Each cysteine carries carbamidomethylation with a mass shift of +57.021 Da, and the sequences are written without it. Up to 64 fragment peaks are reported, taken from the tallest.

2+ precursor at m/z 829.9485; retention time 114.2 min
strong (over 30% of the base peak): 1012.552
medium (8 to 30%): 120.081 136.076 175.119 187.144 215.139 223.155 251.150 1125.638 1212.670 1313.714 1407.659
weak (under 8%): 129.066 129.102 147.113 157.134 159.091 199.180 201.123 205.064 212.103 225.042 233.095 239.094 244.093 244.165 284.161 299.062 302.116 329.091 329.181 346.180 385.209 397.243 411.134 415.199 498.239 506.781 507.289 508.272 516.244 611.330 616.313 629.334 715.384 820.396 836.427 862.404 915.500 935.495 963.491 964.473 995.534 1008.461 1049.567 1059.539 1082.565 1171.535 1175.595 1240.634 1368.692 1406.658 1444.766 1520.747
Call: TLMTSLPSLVQQQGR (prob. 0.99)
Mods: none; Calculated mass: 1657.8821 Da; Matched intensity: 51%; Bond coverage: 9 of 14; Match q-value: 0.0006; Protein match: Neurochondrin (Ncdn, Q9Z0E0); Observed mass: 1657.882 Da
Annotated peaks: 175.119 is y1, 616.313 is y5, 715.384 is y6, 915.500 is y8, 1012.552 is y9, 506.781 is y9++, 1125.638 is y10, 1212.670 is y11, 1313.714 is y12, 1444.766 is y13, 215.139 is b2, 346.180 is b3, 995.534 is y9-NH3, 516.244 is b5-H2O, 629.334 is b6-H2O, 187.144 is a2, 201.123 is SL internal, 233.095 is MT internal, 385.209 is SLPS internal, 397.243 is PSLV internal

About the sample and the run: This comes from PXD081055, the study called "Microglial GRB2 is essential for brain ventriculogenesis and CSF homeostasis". The biological material was derived from Mus musculus. Conditions of this sample: material: whole brain; genotype: wild type (Grb2 fl/fl control). The peptides result from digestion with trypsin. Instrument: Q Exactive Plus; fragmentation: HCD.